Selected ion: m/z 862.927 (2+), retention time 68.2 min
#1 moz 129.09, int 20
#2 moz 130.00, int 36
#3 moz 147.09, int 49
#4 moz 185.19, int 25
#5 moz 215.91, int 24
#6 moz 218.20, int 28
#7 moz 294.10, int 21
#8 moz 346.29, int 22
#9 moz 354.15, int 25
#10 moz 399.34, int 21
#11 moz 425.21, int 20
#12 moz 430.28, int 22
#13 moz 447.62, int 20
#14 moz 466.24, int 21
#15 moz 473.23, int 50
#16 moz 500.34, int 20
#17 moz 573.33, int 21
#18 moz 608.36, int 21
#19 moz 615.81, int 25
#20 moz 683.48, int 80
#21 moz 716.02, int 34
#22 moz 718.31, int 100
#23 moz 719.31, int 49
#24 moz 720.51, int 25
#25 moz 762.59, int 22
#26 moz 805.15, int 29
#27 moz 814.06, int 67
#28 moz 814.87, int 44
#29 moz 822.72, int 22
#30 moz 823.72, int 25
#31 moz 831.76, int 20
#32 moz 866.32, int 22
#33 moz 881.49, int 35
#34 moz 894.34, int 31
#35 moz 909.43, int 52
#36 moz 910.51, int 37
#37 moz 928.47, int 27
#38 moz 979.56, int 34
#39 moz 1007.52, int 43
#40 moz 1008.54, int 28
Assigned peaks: [(129.09, "y1-H2O"), (147.09, "y1"), (218.20, "y2"), (346.29, "y4"), (354.15, "b4-H3PO4"), (425.21, "b5-H3PO4"), (430.28, "y5-NH3"), (447.62, "b9^2"), (473.23, "y10^2"), (718.31, "y8"), (719.31, "y8 13C"), (814.06, "p-H3PO4^2"), (866.32, "a9"), (894.34, "b9"), (909.43, "b10-H3PO4"), (910.51, "b10-H3PO4 13C"), (1007.52, "b10"), (1008.54, "b10 13C")]
Matches:
* GGRT[Phospho]ASGNIIPSSTGAAK (tentative, 60%)
* GGRTAS[Phospho]GNIIPSSTGAAK (tentative, 40%)
The site of the modification is ambiguous.
Neutral mass: 1723.839 Da

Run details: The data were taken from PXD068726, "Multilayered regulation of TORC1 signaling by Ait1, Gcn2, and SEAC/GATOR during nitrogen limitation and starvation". In terms of species, the sample is from Saccharomyces cerevisiae. Proteins reduced/alkylated (TCEP, iodoacetamide), digested with LysC then trypsin, C18 desalted, phosphopeptides enriched with Ti(IV)-IMAC (flow-through kept for total protein); label-free LC-MS/MS on Orbitrap Fusion Lumos. Digestion protease: trypsin. The instrument was Orbitrap Fusion Lumos. Fragment masses are of low resolution, good to about 0.5 m/z.